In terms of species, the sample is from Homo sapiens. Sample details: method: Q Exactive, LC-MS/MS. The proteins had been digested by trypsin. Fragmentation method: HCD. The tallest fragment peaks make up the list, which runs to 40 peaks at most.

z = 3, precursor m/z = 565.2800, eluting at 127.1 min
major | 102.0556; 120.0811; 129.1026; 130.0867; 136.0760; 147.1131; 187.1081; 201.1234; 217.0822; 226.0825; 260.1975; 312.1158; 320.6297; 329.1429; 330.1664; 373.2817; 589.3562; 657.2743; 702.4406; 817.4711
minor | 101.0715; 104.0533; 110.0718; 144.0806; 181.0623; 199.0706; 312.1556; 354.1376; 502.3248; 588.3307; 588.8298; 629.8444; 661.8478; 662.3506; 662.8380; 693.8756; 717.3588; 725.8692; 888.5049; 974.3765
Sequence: ENQM[+15.9949]RMADLSELLK
Conf.: favoured, 80%
Close rivals: ENQMRM[+15.9949]ADLSELLK (outside chance, 20%)
Protein: Heme oxygenase 2 (HMOX2, P30519); Species: Homo sapiens; Neutral mass: 1692.818 Da
Annotation for the leading candidate: 329.1429 (b5-H2O 2+); 147.1131 (y1); 129.1026 (y1-H2O); 589.3562 (y5); 130.0867 (y1-NH3); 817.4711 (y7); 102.0556 (a1); 260.1975 (y2); 226.0825 (b2-H2O); 702.4406 (y6); 657.2743 (b5-H2O); 201.1234 (internal LS); 217.0822 (internal SE); 373.2817 (y3); 330.1664 (internal LSE); 888.5049 (y8); 354.1376 (b3-H2O); 101.0715 (imm Q); 502.3248 (y4); 662.3506 (y11 2+ iso1); 693.8756 (y12-CH4SO 2+); 588.8298 (y10 2+ iso1); 199.0706 (internal SE-H2O); 588.3307 (y10 2+); 725.8692 (y12 2+); 104.0533 (imm M); 661.8478 (y11 2+); 312.1556 (internal LSE-H2O); 974.3765 (b8-H2O); 629.8444 (y11-CH4SO 2+); 717.3588 (y12-NH3 2+)